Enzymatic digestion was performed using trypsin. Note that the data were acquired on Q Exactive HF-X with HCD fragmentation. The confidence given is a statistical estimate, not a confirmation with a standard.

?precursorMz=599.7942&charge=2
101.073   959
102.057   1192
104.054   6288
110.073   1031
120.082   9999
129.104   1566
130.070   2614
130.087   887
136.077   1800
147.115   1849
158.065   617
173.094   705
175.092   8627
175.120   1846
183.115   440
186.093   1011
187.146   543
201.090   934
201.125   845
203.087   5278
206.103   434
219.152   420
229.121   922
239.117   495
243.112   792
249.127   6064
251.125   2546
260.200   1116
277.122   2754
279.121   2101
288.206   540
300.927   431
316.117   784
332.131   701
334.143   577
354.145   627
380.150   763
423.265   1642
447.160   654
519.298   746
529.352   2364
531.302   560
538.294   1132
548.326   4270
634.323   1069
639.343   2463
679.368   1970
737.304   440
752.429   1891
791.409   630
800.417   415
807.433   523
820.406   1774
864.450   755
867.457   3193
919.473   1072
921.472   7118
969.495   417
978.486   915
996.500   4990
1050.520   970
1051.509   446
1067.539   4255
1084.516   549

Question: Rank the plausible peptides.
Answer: MAEDLTDYLK
Probability: 99%
Alternative assignments: none in contention

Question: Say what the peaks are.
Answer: 102.057 imm E, 104.054 imm M, 129.104 y1-H2O, 130.087 y1-NH3, 136.077 imm Y, 147.115 y1, 173.094 AE-CO internal, 175.092 a2, 201.090 AE internal, 201.125 DL-CO internal, 203.087 b2, 229.121 DL internal, 260.200 y2, 316.117 AED internal, 332.131 b3, 380.150 TDY internal, 423.265 y3, 447.160 b4, 538.294 y4, 639.343 y5, 752.429 y6, 867.457 y7, 978.486 y8-H2O, 996.500 y8, 1050.520 y9-NH3, 1067.539 y9

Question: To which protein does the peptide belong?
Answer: UvrABC system protein B (uvrB, A0AB35FXK9, Leuconostoc gelidum), residues 464 to 473 (other genes whose proteins hold it: 1).

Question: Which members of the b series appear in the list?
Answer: b2, b3 and b4.

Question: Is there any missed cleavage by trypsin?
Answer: None were missed.

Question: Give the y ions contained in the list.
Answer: y1, y2, y3, y4, y5, y6, y7, y8 and y9.